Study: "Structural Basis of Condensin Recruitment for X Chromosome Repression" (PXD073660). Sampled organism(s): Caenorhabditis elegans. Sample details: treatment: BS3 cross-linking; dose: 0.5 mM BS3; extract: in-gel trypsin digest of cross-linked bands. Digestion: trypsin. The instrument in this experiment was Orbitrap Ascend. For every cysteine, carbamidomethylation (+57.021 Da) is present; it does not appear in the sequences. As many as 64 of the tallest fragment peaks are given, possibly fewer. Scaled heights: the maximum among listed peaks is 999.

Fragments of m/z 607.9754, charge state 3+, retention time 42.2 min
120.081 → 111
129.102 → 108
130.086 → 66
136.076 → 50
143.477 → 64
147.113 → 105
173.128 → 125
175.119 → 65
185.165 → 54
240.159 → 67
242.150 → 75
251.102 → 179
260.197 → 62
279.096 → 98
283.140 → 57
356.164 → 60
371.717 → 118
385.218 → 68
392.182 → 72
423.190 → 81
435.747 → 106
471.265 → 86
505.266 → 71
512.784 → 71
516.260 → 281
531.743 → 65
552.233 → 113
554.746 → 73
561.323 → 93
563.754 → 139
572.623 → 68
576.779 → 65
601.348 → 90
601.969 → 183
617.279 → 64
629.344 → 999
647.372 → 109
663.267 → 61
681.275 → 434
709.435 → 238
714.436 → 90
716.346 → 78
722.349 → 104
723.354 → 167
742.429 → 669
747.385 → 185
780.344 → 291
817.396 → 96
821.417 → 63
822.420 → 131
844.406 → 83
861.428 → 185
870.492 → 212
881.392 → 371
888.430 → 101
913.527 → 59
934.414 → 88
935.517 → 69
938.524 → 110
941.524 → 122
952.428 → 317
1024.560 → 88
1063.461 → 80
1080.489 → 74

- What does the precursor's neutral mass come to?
  1820.904 Da, found by subtracting 1.00728 from the m/z and multiplying the difference by 3.

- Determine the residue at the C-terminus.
  K, lysine.

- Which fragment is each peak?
  129.102 [y1-H2O], 130.086 [y1-NH3], 147.113 [y1], 242.150 [LQ internal], 371.717 [b6(2+)], 385.218 [b3], 423.190 [y3], 435.747 [b7(2+)], 471.265 [b8(2+)], 512.784 [b9-H2O(2+)], 516.260 [b4], 531.743 [y9-H2O(2+)], 552.233 [y4], 601.348 [a5], 601.969 [p-H2O(3+)], 617.279 [y5-CH4SO], 629.344 [b5], 663.267 [y5-H2O], 681.275 [y5], 714.436 [a6], 716.346 [y6-CH4SO], 742.429 [b6], 780.344 [y6], 817.396 [y7-CH4SO], 870.492 [b7], 881.392 [y7], 888.430 [y8-CH4SO], 913.527 [a8], 934.414 [y8-H2O], 941.524 [b8], 952.428 [y8], 1024.560 [b9-H2O], 1063.461 [y9-NH3], 1080.489 [y9]

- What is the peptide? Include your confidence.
  REVMLLQATVEEM(ox)EK 0.99

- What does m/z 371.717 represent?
  The signal at m/z 371.717 corresponds to b6(2+), namely the first 6 residues (REVMLL), charge 2+.

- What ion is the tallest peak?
  The peak at m/z 629.344 is b5: the first 5 residues (REVML), charge 1+.

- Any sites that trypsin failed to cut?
  Cleavage was missed after R1, for a total of 1.